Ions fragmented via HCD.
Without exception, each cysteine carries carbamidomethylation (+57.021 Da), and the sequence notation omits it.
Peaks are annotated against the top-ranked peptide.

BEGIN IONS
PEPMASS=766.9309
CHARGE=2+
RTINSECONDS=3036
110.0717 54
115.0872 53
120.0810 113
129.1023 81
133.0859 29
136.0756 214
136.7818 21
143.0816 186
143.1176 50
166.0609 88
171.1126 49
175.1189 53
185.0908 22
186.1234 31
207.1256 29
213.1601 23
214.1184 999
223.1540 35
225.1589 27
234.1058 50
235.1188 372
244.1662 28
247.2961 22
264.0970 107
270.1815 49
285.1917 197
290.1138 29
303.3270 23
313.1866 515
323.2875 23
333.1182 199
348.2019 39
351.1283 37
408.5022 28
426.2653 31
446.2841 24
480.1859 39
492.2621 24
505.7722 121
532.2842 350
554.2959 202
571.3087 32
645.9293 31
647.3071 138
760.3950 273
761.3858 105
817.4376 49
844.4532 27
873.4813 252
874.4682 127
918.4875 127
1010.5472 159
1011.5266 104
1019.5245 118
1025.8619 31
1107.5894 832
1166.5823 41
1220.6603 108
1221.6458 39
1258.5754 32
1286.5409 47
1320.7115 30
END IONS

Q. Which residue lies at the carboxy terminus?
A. Arginine, written R.

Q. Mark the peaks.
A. imm. H (110.0717), a1 (115.0872), b1 (143.0816), int. AV-CO (143.1176), int. AV (171.1126), y1 (175.1189), a2 (186.1234), int. PH-CO (207.1256), int. VL (213.1601), b2 (214.1184), int. PH (235.1188), a3 (285.1917), b3 (313.1866), int. LPH (348.2019), y10^2+ (505.7722), y6 (532.2842), y11^2+ (554.2959), y7 (647.3071), y8 (760.3950), y9 (873.4813), y11 (1107.5894)

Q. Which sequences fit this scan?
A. [+43.0058]-VAVLPHILDTGAAGR
How sure: 99%

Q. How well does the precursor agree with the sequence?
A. Error +0.1 ppm vs. calculated m/z 766.9308.

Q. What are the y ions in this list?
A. y1, y6, y7, y8, y9, y10 and y11.

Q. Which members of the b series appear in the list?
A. b1, b2 and b3.